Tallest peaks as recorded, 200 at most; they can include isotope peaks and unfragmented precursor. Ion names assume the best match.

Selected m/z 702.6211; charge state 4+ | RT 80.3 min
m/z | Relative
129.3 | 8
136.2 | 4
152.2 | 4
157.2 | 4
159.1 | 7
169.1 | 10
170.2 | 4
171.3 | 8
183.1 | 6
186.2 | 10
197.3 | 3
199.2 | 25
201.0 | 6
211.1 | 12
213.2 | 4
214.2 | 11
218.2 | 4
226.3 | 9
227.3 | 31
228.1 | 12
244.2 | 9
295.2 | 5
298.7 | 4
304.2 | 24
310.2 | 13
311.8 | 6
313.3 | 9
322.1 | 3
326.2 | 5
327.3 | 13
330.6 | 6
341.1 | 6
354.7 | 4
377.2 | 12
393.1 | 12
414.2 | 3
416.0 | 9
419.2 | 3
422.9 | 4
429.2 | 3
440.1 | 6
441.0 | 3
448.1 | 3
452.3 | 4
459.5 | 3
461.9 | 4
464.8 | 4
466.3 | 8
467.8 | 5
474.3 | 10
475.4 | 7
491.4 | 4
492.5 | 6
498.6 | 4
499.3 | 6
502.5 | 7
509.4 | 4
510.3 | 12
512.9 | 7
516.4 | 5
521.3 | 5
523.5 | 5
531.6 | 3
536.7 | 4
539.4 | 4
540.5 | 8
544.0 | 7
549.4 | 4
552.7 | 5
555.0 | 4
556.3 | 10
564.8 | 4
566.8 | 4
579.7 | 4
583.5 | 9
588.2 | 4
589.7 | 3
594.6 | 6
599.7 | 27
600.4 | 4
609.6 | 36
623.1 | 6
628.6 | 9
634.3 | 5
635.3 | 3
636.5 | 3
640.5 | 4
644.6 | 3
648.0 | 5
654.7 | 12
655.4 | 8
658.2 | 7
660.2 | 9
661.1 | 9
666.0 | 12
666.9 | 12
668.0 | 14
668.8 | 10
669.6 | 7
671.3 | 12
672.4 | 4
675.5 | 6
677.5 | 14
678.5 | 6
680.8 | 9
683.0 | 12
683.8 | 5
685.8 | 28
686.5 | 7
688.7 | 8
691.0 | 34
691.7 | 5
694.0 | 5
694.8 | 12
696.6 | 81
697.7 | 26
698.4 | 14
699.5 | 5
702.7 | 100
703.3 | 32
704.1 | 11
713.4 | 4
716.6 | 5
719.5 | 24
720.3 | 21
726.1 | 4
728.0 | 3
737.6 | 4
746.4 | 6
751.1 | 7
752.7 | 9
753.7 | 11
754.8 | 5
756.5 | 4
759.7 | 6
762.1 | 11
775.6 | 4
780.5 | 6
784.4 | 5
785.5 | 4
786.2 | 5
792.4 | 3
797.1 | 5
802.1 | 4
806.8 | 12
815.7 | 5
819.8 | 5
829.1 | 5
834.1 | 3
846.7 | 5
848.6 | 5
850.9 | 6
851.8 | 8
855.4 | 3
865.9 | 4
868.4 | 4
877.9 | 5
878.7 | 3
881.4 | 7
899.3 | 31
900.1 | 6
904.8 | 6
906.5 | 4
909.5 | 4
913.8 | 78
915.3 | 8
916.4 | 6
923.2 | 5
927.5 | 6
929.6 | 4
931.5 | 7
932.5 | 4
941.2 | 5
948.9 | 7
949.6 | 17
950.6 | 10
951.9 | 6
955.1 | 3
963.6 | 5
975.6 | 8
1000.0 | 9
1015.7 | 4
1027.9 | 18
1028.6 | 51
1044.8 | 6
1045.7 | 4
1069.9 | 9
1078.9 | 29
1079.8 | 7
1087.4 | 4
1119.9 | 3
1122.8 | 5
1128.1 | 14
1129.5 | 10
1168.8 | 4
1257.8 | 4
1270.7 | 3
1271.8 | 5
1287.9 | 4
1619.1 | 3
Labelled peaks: y2 +ER = 304.2 | y3 +D = 419.2 | y4 +H = 556.3 | y5 +D = 671.3 | y6 +L = 784.4 | y7 +F = 931.5 | y7++ = 466.3 | y13++ = 751.1 | y16++ +PVE = 913.8 | y16+++ = 609.6 | y19++ +GGD = 1027.9 | y19+++ = 685.8 | y20++ +T = 1078.9 | y20+++ = 719.5 | y21++ +V = 1128.1 | y21+++ = 752.7 | y25+++ = 899.3 | b2 +LL = 227.3 | b13++ = 654.7 | a2 = 199.2 | precursor-H2O++++ = 698.4 | y5 isotope = 672.4 | y7 isotope = 932.5
Likeliest peptide: LLINVVTGGDPVELKGDGVFLDHDER
Conf.: secure
PTMs: none
Theoretical neutral mass: 2806.4501 Da
Mass error: +1.8 ppm
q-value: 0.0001
Source protein: Alkanesulfonate monooxygenase (ssuD, B7KX11)
Residues: 109-134
Taxon: Methylorubrum extorquens
Neutral mass: 2806.455 Da

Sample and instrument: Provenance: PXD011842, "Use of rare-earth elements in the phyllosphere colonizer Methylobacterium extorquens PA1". Origin (species): Methylorubrum extorquens PA1. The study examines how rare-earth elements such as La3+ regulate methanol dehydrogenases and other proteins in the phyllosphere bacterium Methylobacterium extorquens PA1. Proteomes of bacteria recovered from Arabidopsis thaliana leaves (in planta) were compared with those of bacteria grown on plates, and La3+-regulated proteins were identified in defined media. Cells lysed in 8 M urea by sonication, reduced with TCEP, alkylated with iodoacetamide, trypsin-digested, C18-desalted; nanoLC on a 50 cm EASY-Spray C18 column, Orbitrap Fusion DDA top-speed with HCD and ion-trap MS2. Sample details: strain: PA1; material: bacterial cells; setting: in planta (Arabidopsis thaliana phyllosphere). The proteins had been digested by trypsin. Instrument: Orbitrap Fusion, HCD. Fragment tolerance: 0.5 m/z.